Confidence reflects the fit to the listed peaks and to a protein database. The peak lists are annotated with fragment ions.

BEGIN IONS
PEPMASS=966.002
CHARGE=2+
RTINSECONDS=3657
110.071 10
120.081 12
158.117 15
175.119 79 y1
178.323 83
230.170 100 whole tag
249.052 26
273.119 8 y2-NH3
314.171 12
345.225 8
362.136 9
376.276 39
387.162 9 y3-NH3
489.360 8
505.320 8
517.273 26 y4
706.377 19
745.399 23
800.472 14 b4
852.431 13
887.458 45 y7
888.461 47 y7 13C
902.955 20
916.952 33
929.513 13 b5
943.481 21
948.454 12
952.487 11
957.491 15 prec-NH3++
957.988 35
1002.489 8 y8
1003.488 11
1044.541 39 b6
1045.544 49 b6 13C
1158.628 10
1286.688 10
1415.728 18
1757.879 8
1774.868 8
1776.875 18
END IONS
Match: [+229.1629]-LQEK[+72.0211]EDLQELNDR (40%)
Measured neutral mass: 1929.989 Da

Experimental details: Sample: Mus musculus. Experimental condition: strain: C57BL/6J; material: quadriceps muscle; extract: TiO2 phosphopeptide enrichment (acetyl-lysine flow-through); sex: male; mixed groups: young, aged, aged + Corylin, pooled reference. Cleavage enzyme: trypsin. The spectra were recorded on Orbitrap Fusion Lumos.